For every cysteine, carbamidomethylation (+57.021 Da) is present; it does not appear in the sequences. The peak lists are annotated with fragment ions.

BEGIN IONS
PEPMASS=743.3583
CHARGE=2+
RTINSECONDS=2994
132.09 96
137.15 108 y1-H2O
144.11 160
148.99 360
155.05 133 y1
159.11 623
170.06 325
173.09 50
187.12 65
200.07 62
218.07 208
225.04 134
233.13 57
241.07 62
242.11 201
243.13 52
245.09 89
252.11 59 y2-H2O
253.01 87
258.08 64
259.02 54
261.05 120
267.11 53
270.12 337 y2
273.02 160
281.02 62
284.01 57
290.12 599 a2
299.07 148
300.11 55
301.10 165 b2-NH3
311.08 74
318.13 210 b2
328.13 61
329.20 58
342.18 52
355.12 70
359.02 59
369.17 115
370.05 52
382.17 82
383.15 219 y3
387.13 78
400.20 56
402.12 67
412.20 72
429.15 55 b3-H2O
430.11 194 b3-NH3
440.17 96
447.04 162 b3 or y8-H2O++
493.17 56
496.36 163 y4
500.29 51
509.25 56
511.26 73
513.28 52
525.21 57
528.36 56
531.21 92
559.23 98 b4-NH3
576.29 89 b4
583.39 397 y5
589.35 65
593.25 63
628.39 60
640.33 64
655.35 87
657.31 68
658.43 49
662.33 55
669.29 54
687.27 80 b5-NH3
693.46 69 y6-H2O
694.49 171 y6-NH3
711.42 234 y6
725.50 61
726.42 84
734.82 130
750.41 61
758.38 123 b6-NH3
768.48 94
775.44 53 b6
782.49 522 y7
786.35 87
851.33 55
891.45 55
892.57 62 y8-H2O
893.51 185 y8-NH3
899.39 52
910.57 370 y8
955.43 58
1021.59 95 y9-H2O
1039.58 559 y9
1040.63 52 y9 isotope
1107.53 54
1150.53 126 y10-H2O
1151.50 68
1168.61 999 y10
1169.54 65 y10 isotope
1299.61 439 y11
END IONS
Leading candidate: WMEEQAQSLIDK[+8.0142], confident, 99%
Modifications: a heavy SILAC label on K12 | Calculated mass: 1484.7061 Da | Error: -2.7 ppm | Share of listed intensity explained: 53% | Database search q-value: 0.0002 | Source protein: U1 small nuclear ribonucleoprotein C (SNRPC, P09234) | Measured neutral mass: 1484.702 Da

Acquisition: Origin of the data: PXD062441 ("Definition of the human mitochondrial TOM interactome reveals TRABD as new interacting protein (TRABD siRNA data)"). Sample from Homo sapiens. The sample: strain: HEK293 Flp-In T-REx; material: whole cell lysate; medium: SILAC DMEM high glucose with 10% dialyzed FBS; time: 72 h after siRNA transfection; silac mix: TRABD siRNA versus non-targeting siRNA. Proteins were subjected to digestion with trypsin. How were the spectra acquired? On Orbitrap Ascend, using HCD. Fragment tolerance: 0.5 m/z.